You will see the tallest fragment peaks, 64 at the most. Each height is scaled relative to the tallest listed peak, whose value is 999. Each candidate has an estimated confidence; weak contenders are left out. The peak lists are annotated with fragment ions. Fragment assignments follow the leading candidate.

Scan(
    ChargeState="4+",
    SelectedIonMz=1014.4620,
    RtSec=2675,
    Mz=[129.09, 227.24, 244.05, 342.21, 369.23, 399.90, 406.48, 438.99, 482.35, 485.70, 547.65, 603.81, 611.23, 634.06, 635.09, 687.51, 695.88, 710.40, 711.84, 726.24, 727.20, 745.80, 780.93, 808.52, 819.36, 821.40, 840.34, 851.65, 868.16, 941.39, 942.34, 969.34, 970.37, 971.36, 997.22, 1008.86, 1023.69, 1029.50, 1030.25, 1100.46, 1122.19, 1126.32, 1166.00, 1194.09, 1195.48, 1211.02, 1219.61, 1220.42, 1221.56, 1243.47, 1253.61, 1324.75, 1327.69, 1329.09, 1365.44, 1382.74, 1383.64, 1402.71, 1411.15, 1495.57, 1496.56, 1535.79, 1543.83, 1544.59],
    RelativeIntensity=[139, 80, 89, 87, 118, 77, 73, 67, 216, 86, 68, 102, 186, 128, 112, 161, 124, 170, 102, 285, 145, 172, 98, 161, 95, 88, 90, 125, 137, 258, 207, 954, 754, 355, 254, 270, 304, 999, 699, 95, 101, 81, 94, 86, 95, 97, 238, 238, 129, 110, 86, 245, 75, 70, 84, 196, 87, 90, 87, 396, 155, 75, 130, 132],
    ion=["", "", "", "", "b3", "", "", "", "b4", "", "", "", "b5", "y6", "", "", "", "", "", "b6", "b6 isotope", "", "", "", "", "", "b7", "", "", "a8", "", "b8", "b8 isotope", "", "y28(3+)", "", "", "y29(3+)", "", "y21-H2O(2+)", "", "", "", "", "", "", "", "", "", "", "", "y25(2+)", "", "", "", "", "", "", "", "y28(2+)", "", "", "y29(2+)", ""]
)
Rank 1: RLVLEDNEPPEDGDEEQQQNGEDKAPTSNADSELSAK, 90%
Modified residues: none; Calculated mass: 4053.8159 Da; Mass error: +0.7 ppm; Explained intensity: 44%; Bond coverage: 9 of 36; Protein: EF-hand domain family member D1 L homeolog (efhd1.L, Q6GP23); Residues: 13-49; Measured neutral mass: 4053.819 Da; Residues the ladder does not order: R1-V3, P10-D12, G13-D31, S32-K37

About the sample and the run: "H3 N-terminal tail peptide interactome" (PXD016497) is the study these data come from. Source organism: Xenopus laevis. The study asks why the histone variant H3.3, and in particular its serine 31, is required for Xenopus gastrulation. Biotinylated H3.3 N-terminal tail peptides (wild type, S31A, phospho-mimic S31D) were used as baits in pull-downs from interphase or mitotic Xenopus egg extracts to identify proteins attracted or repelled by the S31 change. Experimental condition: material: egg extract; extract: biotinylated H3.3 N-terminal tail peptide pull-down, streptavidin beads. The protease used was trypsin. Precursors were fragmented using HCD; instrument: Orbitrap Fusion. Low-resolution MS/MS; allow 0.5 m/z on fragment masses.